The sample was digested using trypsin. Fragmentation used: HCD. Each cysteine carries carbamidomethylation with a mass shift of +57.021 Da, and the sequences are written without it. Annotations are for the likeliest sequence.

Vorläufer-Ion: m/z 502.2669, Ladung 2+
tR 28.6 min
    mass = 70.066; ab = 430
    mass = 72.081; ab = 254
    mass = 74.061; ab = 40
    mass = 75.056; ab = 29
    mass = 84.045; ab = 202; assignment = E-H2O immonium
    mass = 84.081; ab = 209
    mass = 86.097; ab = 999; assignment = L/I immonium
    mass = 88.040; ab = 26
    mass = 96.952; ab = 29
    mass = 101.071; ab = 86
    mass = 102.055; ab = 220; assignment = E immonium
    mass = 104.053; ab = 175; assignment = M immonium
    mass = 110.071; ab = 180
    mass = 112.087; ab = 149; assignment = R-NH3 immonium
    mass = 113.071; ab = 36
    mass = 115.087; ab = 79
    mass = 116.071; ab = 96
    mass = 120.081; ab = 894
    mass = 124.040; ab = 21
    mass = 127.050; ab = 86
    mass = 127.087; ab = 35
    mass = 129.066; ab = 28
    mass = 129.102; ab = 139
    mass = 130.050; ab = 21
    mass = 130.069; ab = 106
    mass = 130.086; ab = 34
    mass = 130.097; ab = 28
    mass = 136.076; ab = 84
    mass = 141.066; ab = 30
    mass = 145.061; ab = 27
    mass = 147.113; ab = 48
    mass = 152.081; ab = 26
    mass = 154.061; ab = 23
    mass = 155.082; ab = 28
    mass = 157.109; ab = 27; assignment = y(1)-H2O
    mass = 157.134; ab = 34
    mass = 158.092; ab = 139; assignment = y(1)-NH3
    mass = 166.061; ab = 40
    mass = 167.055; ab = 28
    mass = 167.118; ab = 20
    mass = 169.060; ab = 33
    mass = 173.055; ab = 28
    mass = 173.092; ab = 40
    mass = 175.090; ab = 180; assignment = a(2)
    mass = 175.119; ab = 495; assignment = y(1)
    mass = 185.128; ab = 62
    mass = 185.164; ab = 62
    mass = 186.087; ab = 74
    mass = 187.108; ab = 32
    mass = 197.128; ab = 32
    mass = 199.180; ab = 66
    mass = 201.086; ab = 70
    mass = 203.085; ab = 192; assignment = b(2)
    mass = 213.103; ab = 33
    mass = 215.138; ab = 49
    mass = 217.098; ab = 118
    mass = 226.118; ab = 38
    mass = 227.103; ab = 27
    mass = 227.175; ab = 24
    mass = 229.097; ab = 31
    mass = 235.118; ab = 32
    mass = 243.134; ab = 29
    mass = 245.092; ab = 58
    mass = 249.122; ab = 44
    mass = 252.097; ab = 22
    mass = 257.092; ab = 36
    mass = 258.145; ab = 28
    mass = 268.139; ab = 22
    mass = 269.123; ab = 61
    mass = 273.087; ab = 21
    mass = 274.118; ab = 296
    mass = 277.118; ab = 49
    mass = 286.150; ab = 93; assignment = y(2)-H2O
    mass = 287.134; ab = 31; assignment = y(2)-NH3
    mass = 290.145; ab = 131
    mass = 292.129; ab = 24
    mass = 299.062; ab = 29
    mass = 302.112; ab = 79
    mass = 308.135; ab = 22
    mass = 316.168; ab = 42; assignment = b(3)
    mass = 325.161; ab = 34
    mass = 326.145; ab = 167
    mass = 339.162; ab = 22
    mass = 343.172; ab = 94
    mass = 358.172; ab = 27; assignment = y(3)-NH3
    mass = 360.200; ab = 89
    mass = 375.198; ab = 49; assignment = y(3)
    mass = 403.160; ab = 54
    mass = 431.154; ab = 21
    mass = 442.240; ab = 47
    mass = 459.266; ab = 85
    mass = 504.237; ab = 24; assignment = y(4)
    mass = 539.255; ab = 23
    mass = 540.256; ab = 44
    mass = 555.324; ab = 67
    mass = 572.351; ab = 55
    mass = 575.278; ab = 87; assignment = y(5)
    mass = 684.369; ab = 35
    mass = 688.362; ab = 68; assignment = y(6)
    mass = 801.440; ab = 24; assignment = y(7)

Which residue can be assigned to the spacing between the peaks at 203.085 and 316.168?
A residue mass of 113.084, that of leucine or isoleucine (L/I), matches the observed gap of 113.083.

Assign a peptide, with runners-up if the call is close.
1. MALLAEAER	firm

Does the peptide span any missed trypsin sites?
No missed cleavages.